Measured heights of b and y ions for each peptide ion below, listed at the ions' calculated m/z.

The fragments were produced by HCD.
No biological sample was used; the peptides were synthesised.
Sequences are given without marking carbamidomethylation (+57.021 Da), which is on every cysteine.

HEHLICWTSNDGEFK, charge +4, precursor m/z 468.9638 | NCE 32
147.113 43 y1
202.587 15 b3++
259.130 20 b4++
267.109 23 b2
294.181 100 y2
315.672 21 b5++
326.153 6 b7+++
395.687 76 b6++
404.168 45 b3
423.224 10 y3
480.245 80 y4
488.727 19 b7++
517.252 77 b4
595.272 69 y5
630.336 75 b5
709.315 52 y6
790.366 50 b6
796.347 35 y7
976.446 7 b7

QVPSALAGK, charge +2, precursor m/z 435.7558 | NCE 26
147.113 3 y1
204.134 4 y2
228.134 15 b2
275.171 6 y3
322.192 55 y7++
388.255 3 y4
459.293 4 y5
546.325 9 y6
643.377 100 y7

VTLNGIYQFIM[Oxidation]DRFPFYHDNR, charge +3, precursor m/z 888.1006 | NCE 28
201.123 31 b2
289.162 23 y2
428.250 11 b4
626.305 6 y9++
813.878 13 y12++
887.412 17 y13++
951.441 26 y14++
1032.973 100 y15++
1089.515 14 y16++
1118.026 43 y17++
1175.047 55 y18++
1231.589 23 y19++

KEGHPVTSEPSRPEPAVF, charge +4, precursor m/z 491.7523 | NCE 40
166.086 100 y1
226.616 1 b4++
258.145 2 b2
265.155 6 y2
275.143 3 b5++
315.166 2 b3
324.677 7 b6++
375.201 4 b7++
418.717 3 b8++
435.890 1 b12+++
452.225 65 b4
483.238 5 b9++
511.255 6 b14+++
549.278 3 b5
567.285 15 b16+++
648.346 6 b6
653.331 4 b12++
701.857 1 b13++
749.394 2 b7
766.379 32 b14++
814.905 3 b15++
836.426 15 b8
850.424 6 b16++
965.469 4 b9

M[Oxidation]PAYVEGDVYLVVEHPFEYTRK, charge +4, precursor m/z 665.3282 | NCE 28
147.113 6 y1
245.095 3 b2
316.133 3 b3
470.748 6 y7++
479.196 8 b4
539.277 14 y8++
560.963 3 y13+++
567.325 3 y4
578.264 11 b5
603.799 9 y9++
651.335 4 y16+++
653.333 40 y10++
694.349 6 y17+++
702.867 100 y11++
707.307 7 b6
759.409 72 y12++
840.941 50 y13++
843.436 3 y6
879.355 37 b8
890.475 6 y14++
940.489 34 y7
976.499 3 y16++
978.424 31 b9
1077.548 8 y8
1141.487 14 b10
1206.590 4 y9

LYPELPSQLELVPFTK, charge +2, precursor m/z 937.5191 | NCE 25
248.160 3 y2
277.155 5 b2
492.282 36 y4
503.250 7 b4
591.350 3 y5
616.334 12 b5
629.856 9 y11++
686.398 15 y12++
799.445 100 y14++
833.477 5 y7
880.977 4 y15++
946.561 6 y8
1161.651 3 y10
1258.704 56 y11
1371.788 5 y12
1597.884 9 y14

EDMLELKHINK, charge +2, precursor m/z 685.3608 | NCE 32
147.113 21 y1
245.077 100 b2
261.156 75 y2
374.240 24 y3
376.117 64 b3
376.742 1 y6++
441.264 5 y7++
489.201 14 b4
497.806 17 y8++
498.745 2 b8++
511.299 64 y4
563.326 39 y9++
612.308 14 b10++
618.244 16 b5
620.840 14 y10++
639.394 38 y5
731.328 6 b6
752.478 46 y6
859.423 2 b7
881.520 62 y7
994.604 31 y8
996.482 4 b8
1109.566 13 b9
1125.645 9 y9
1223.609 6 b10
1240.672 1 y10

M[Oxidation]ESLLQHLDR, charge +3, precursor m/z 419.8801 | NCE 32
175.119 58 y1
270.648 50 y4++
277.085 8 b2
290.146 30 y2
334.677 9 y5++
364.117 3 b3
391.219 41 y6++
403.230 76 y3
447.761 13 y7++
477.201 5 b4
491.277 12 y8++
540.289 100 y4
555.799 2 y9++
668.347 48 y5
781.432 30 y6
894.516 5 y7

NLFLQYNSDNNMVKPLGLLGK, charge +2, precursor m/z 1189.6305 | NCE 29
204.134 9 y2
228.134 30 b2
317.218 12 y3
375.203 72 b3
487.324 19 y5
488.287 14 b4
616.345 10 b5
697.461 100 y7
779.409 16 b6
825.556 44 y8
924.624 9 y9
1002.533 20 y18++
1076.067 20 y19++
1132.609 13 y20++
1283.750 16 y12
1485.809 17 y14
1599.852 21 y15
1762.916 27 y16